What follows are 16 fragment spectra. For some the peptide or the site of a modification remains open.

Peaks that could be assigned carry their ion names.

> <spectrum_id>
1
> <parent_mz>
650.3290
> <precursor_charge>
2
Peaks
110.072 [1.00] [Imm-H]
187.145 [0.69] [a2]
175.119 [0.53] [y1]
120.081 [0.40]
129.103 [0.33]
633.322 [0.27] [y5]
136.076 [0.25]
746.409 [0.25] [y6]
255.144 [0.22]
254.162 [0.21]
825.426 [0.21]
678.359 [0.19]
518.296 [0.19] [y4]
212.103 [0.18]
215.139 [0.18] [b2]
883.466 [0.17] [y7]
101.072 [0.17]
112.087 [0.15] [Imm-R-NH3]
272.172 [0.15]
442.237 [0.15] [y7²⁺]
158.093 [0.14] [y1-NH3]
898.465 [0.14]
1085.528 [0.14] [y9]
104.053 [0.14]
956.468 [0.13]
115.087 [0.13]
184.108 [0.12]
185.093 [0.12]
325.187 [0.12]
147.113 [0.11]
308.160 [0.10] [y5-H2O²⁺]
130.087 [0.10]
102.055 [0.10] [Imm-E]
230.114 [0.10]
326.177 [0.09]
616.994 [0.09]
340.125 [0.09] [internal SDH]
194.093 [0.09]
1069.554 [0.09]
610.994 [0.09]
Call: TLSDHIDEITR, probability 99%
Modifications: none | Elemental formula: C54H90N16O21 | Theoretical neutral mass: 1298.6466 Da | Precursor mass error: -2.5 ppm | Cleavages seen: 6 of 10 | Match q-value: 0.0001 | Taxon: Neurospora crassa

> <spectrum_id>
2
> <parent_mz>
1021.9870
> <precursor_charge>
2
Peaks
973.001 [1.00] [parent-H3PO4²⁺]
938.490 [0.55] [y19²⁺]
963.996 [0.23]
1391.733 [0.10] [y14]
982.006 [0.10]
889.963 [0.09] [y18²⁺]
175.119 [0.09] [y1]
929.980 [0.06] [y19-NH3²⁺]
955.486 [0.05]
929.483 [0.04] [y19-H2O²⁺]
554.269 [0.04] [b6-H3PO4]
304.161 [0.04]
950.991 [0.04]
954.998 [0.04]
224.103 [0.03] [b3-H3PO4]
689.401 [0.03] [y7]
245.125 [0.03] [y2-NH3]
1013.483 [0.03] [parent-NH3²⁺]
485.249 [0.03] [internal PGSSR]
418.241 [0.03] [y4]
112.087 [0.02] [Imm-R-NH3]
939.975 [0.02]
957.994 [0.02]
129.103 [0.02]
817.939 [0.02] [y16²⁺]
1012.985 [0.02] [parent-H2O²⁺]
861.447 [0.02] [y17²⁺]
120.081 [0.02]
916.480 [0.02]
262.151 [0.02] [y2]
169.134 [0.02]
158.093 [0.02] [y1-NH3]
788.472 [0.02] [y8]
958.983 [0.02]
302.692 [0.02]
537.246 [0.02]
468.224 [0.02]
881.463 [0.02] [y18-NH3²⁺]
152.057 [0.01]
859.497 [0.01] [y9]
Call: S[+79.9663]PGSSRPGYNTAVGLTGVSR, probability 99%
Modifications: phosphorylation on S1 | Elemental formula: C82H136N27O32P | Theoretical neutral mass: 2041.9582 Da | Precursor mass error: +0.6 ppm | Cleavages seen: 11 of 19 | Taxon: Neurospora crassa

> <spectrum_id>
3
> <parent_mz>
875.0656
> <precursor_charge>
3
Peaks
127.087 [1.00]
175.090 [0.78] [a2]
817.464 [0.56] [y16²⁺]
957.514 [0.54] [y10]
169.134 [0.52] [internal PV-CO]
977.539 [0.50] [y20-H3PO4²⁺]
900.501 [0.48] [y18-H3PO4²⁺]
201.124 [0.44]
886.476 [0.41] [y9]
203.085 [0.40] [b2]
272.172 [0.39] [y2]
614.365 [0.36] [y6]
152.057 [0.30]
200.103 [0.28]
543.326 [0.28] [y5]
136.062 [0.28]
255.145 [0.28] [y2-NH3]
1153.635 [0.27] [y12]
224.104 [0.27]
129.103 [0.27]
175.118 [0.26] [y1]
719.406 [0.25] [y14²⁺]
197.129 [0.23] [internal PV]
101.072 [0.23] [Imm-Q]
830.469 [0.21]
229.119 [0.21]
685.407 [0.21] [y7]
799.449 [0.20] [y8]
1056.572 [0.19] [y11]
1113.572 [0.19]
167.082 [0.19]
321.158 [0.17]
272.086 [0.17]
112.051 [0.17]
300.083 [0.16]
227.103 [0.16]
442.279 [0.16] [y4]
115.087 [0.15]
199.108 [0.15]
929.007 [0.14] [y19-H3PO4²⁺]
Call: AMSDS[+79.9663]PGPS[+79.9663]PVRQPVASNAATGIPR, probability 80%; AMS[+79.9663]DSPGPS[+79.9663]PVRQPVASNAATGIPR, probability 20%
Too few site-determining ions to place the modification firmly.
Taxon: Neurospora crassa

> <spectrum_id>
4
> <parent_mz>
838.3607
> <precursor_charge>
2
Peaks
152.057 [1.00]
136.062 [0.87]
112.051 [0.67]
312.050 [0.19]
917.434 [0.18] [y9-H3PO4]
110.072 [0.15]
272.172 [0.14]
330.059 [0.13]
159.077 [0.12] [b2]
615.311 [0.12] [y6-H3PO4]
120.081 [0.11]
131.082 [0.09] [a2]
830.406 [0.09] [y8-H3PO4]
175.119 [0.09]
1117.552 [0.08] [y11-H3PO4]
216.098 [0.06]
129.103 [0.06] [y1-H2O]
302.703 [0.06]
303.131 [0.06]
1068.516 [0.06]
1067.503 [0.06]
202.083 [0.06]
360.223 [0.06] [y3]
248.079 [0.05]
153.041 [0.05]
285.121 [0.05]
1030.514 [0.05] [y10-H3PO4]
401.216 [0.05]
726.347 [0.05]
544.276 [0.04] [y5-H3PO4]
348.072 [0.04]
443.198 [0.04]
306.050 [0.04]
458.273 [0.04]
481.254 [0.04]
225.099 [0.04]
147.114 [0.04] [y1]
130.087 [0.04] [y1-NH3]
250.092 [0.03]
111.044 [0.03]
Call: SASNTSLSSQAS[+79.9663]DNVK, probability 95%
Modifications: phosphorylation on S12 | Elemental formula: C62H107N20O32P | Theoretical neutral mass: 1674.7098 Da | Precursor mass error: -1.8 ppm | Cleavages seen: 3 of 15 | Taxon: Neurospora crassa

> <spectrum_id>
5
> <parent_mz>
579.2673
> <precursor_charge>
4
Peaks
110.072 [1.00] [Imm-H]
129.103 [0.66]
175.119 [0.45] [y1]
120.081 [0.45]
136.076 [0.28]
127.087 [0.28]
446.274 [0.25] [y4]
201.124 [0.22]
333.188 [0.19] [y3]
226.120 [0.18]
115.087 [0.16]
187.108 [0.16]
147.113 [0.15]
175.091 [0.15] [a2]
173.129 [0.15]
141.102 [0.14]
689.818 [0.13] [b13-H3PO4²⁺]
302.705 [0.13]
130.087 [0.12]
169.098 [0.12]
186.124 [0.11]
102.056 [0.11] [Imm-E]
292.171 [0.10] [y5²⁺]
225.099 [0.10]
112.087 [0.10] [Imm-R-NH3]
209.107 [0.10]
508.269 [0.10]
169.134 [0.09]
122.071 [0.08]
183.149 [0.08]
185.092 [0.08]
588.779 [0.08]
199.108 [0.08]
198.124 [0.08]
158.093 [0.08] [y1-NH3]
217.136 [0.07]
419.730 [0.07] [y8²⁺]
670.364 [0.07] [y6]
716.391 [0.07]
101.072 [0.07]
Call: AMPEDDRRPPGSS[+79.9663]PASHLASR, probability 65%; AMPEDDRRPPGS[+79.9663]SPASHLASR, probability 20%
Too few site-determining ions to place the modification firmly.
Taxon: Neurospora crassa

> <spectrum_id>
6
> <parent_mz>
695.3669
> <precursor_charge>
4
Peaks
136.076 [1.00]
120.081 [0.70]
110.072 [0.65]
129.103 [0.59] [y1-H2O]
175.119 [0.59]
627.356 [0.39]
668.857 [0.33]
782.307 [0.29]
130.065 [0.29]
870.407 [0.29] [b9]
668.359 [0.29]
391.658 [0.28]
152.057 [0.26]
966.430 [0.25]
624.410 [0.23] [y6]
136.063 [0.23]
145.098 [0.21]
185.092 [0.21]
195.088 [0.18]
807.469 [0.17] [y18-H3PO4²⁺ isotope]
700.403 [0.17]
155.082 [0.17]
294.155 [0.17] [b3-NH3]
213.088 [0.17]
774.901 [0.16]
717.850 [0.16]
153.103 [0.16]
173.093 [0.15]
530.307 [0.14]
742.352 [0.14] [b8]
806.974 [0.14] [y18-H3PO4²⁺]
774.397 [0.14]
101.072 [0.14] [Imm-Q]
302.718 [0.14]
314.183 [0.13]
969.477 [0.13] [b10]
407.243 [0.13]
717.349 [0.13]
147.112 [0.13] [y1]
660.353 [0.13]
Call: RGPSASADQVVPGGRGS[+79.9663]PAAAGKPPGLLK, probability 60%

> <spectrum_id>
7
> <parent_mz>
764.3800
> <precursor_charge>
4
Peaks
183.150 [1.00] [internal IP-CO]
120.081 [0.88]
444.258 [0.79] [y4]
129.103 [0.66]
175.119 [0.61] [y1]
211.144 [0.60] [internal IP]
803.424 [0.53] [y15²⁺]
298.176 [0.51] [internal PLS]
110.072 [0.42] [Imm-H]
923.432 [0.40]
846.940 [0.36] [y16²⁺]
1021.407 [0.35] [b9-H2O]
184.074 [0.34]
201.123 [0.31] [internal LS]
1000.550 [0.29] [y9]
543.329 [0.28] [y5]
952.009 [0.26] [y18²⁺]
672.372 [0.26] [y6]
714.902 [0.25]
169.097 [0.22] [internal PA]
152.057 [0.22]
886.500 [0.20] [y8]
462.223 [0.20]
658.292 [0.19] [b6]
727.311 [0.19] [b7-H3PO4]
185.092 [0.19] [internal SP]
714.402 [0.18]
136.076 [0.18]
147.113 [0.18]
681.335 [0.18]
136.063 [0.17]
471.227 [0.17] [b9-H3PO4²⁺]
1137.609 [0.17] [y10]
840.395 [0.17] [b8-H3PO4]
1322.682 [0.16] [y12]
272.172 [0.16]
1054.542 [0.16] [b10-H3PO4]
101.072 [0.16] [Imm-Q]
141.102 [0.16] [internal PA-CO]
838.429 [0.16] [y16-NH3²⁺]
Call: GNSRQDS[+79.9663]LTIPLSPSVANHNTIEVPATR, probability 90%
Modifications: phosphorylation on S7 | Elemental formula: C125H209N40O47P | Theoretical neutral mass: 3053.4931 Da | Precursor mass error: -0.7 ppm | Cleavages seen: 12 of 27 | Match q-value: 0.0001 | Taxon: Neurospora crassa

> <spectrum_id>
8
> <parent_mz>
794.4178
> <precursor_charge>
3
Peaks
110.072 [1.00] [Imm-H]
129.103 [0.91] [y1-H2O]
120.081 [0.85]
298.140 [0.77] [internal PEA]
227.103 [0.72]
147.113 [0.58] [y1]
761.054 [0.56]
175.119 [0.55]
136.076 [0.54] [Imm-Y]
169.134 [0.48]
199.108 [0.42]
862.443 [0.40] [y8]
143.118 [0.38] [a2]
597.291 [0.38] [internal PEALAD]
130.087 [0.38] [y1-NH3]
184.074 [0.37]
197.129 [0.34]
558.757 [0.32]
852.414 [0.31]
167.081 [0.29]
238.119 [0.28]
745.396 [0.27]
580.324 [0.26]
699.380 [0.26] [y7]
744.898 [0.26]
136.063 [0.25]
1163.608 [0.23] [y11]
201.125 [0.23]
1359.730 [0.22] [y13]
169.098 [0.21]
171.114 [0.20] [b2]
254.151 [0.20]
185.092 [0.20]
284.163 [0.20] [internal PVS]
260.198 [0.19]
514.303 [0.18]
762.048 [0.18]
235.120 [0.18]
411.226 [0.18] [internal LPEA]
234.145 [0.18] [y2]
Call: GLPEALADPSAPVSTIYGAHTVSK, probability 90%
Modifications: none | Elemental formula: C106H169N27O35 | Theoretical neutral mass: 2380.2274 Da | Precursor mass error: +1.7 ppm | Cleavages seen: 7 of 23 | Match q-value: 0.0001 | Taxon: Neurospora crassa

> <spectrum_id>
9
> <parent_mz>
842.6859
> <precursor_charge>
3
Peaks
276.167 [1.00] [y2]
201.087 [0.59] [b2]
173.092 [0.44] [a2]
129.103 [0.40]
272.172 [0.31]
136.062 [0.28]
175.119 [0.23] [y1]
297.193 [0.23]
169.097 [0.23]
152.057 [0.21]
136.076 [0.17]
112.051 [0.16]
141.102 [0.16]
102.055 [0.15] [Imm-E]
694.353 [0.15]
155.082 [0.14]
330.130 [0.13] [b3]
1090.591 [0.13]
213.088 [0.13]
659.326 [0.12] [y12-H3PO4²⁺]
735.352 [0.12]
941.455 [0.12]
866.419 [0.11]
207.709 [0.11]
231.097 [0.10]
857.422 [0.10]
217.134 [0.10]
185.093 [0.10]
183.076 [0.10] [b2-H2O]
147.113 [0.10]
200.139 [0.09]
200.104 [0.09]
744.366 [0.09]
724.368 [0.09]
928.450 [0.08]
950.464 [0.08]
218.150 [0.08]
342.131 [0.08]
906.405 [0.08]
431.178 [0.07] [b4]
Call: AEETPAPFTS[+79.9663]PSETRSS[+79.9663]TVDTR, probability 20%; AEETPAPFTS[+79.9663]PSETRS[+79.9663]STVDTR, probability 15%; AEETPAPFTS[+79.9663]PS[+79.9663]ETRSSTVDTR, probability 15%; AEETPAPFTS[+79.9663]PSETRSST[+79.9663]VDTR, probability 15%
Too few site-determining ions to place the modification firmly.

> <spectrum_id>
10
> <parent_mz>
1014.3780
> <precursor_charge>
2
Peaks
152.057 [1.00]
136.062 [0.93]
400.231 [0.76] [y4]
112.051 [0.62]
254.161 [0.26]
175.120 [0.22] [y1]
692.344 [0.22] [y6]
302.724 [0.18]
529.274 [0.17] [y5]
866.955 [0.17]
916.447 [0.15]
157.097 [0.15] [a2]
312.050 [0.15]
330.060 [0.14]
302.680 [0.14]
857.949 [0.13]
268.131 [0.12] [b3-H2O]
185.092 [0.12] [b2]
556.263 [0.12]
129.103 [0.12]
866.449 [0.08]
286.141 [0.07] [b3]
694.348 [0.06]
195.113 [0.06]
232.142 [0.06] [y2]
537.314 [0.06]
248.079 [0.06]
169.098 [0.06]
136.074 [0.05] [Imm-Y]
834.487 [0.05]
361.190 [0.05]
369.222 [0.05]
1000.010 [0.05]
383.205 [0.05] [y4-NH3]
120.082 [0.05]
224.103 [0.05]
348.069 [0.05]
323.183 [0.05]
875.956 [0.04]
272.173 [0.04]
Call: SPTMQS[+79.9663]DNS[+79.9663]EVYEPAGR, probability 85%
Modifications: phosphorylation on S6 and phosphorylation on S9 | Elemental formula: C76H120N22O37P2S | Theoretical neutral mass: 2026.7381 Da | Precursor mass error: +1.7 ppm | Cleavages seen: 7 of 16 | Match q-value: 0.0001 | Taxon: Neurospora crassa

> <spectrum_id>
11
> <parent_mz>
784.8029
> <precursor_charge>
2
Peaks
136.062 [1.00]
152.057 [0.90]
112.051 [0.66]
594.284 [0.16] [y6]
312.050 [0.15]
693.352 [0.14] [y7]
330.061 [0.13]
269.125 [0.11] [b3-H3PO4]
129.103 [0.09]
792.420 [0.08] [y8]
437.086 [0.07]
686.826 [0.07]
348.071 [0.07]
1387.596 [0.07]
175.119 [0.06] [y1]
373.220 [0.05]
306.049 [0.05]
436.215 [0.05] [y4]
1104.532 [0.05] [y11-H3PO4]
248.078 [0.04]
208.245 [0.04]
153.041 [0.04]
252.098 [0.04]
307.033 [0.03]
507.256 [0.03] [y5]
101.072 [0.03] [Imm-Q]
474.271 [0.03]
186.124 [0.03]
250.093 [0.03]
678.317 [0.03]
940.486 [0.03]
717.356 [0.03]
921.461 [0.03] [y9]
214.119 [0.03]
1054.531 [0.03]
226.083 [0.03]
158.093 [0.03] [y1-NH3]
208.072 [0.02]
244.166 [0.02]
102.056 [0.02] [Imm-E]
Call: S[+79.9663]AQS[+79.9663]NEVVSASSSR, probability 99%
Modifications: phosphorylation on S1 and phosphorylation on S4 | Elemental formula: C54H95N19O31P2 | Theoretical neutral mass: 1567.5917 Da | Precursor mass error: -0.3 ppm | Cleavages seen: 7 of 13 | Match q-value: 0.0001 | Taxon: Neurospora crassa

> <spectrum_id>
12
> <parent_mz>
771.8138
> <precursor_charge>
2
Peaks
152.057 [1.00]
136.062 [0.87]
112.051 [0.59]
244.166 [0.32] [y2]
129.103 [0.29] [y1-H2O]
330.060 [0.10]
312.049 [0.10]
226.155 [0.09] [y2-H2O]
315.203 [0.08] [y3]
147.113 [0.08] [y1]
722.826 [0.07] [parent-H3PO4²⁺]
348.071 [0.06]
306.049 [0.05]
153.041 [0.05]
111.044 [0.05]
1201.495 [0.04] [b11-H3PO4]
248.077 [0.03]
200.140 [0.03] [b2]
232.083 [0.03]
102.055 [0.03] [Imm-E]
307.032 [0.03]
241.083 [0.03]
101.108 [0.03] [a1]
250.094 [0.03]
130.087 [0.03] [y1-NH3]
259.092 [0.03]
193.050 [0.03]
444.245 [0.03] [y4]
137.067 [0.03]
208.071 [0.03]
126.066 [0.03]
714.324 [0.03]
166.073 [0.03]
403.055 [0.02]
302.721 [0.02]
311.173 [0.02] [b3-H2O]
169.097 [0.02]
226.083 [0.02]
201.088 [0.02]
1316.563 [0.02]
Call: KAEES[+79.9663]SEEEEAPK, probability 55%; KAEESS[+79.9663]EEEEAPK, probability 40%
Too few site-determining ions to place the modification firmly.
Taxon: Neurospora crassa

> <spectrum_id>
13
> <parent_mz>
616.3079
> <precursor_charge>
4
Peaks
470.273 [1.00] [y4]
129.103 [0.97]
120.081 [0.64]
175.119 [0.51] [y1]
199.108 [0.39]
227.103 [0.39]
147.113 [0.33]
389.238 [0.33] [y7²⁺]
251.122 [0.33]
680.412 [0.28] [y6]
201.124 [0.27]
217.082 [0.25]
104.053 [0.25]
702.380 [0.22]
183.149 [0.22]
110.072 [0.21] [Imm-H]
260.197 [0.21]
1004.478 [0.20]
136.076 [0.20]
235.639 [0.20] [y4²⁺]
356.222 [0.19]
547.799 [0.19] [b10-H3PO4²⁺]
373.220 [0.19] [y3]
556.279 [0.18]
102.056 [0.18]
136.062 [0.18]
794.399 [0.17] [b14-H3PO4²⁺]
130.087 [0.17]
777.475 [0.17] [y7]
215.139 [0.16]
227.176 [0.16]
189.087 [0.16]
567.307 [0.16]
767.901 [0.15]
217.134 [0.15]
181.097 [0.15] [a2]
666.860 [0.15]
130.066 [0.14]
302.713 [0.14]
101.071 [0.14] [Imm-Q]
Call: [-17.0265]-QPKPQGHLRS[+79.9663]PKST[+79.9663]PPLPPTR, probability 55%; [-17.0265]-QPKPQGHLRS[+79.9663]PKS[+79.9663]TPPLPPTR, probability 25%
Too few site-determining ions to place the modification firmly.
Taxon: Neurospora crassa

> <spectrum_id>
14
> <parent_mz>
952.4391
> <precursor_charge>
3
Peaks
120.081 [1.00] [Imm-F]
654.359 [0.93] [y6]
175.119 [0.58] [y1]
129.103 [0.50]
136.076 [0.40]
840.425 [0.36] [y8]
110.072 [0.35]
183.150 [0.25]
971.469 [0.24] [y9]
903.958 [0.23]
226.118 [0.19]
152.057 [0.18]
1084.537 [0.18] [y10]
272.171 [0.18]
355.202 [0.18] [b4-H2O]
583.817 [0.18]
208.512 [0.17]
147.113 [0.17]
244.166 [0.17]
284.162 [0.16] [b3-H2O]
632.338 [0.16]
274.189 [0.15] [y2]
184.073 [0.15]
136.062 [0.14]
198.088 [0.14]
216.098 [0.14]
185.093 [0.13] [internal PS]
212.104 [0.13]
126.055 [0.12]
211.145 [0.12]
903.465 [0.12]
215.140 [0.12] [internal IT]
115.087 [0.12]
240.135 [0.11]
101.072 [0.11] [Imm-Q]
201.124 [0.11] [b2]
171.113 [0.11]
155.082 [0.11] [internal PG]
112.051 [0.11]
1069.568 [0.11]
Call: ISTAPSSITEDNFQS[+79.9663]LLMGEPGPEVR, probability 55%; ISTAPSS[+79.9663]ITEDNFQSLLMGEPGPEVR, probability 10%; ISTAPS[+79.9663]SITEDNFQSLLMGEPGPEVR, probability 10%; IST[+79.9663]APSSITEDNFQSLLMGEPGPEVR, probability 5%
Too few site-determining ions to place the modification firmly.
Taxon: Neurospora crassa

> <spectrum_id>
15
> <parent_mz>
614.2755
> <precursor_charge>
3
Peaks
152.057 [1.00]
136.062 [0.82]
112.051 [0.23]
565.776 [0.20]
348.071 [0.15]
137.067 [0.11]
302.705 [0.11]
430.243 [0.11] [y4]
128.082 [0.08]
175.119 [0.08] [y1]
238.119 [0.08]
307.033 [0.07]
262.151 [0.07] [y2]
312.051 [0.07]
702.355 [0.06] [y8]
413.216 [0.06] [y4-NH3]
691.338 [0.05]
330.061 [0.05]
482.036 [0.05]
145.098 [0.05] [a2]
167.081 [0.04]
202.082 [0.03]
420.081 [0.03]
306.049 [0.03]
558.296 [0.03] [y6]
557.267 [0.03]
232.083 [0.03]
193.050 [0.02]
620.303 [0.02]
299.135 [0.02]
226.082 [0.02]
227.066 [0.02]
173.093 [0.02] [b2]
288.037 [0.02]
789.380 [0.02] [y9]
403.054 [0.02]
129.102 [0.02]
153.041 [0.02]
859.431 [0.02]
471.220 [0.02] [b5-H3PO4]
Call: TASQT[+79.9663]PTPSTSSGGAPASR, probability 40%; TASQTPT[+79.9663]PSTSSGGAPASR, probability 25%; TAS[+79.9663]QTPTPSTSSGGAPASR, probability 10%; TASQTPTPS[+79.9663]TSSGGAPASR, probability 5%
Too few site-determining ions to place the modification firmly.

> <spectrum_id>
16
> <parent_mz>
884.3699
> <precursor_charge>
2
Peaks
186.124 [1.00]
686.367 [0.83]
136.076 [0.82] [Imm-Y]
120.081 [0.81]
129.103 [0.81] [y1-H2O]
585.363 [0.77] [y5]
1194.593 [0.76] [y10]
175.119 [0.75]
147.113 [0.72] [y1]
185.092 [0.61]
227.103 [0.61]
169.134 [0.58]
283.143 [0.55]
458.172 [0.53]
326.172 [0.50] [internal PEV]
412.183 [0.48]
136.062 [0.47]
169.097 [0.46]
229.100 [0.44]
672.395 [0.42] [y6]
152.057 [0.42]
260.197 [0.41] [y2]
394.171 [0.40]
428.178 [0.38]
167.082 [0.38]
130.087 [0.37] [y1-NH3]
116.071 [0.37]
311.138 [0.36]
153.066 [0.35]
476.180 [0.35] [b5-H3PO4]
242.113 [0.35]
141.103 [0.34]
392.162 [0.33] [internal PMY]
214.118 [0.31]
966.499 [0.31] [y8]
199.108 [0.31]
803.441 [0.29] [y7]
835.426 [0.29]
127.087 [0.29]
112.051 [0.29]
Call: S[+79.9663]M[+15.9949]TGTPMYMSPEVIK, probability 65%; SM[+15.9949]TGT[+79.9663]PMYMSPEVIK, probability 15%; SM[+15.9949]T[+79.9663]GTPMYMSPEVIK, probability 15%
Too few site-determining ions to place the modification firmly.
Taxon: Neurospora crassa

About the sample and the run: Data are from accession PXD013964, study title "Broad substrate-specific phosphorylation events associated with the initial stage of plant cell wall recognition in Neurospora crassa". The sample was prepared from Neurospora crassa. Digestion: trypsin. Spectra from Q Exactive.